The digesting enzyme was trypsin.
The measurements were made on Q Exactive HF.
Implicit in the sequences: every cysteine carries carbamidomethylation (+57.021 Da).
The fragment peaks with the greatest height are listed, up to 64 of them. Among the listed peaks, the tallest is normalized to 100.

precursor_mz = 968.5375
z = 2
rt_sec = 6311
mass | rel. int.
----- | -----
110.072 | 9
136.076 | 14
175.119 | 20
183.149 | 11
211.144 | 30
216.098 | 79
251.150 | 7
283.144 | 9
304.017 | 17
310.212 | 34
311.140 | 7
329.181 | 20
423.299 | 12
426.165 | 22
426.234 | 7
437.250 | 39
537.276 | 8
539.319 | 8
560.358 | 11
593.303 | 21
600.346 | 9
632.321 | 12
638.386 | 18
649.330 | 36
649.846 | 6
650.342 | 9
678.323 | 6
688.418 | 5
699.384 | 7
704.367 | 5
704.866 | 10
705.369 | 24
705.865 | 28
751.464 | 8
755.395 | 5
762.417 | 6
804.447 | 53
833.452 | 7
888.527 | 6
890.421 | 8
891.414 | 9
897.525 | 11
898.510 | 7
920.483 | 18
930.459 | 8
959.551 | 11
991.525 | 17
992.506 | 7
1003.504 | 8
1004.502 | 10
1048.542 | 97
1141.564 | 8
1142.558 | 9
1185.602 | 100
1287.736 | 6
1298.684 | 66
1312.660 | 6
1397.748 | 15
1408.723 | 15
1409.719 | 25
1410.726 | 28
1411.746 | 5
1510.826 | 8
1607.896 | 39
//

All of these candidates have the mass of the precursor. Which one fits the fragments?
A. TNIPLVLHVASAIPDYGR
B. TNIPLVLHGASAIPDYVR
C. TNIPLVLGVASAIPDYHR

Choose B, TNIPLVLHGASAIPDYVR.

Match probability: 0.99
Assignments:
1185.602,y(11)
1048.542,y(10)
216.098,b(2)
1298.684,y(12)
804.447,y(15)++
1607.896,y(15)
437.250,y(3)
649.330,y(5)
310.212,internal PLV
211.144,internal IP
593.303,y(11)++
175.119,y(1)
329.181,b(3)
920.483,y(8)
638.386,b(6)
991.525,y(9)
1397.748,y(13)
136.076,Y immonium
423.299,internal IPLV
560.358,internal PLVLH
183.149,internal IP-CO
650.342,y(12)++ isotope
110.072,H immonium
1510.826,y(14)
751.464,b(7)
539.319,b(5)
833.452,y(7)
251.150,internal LH
426.234,b(4)
699.384,y(13)++
888.527,b(8)
649.846,y(12)++
762.417,y(6)
1287.736,b(13)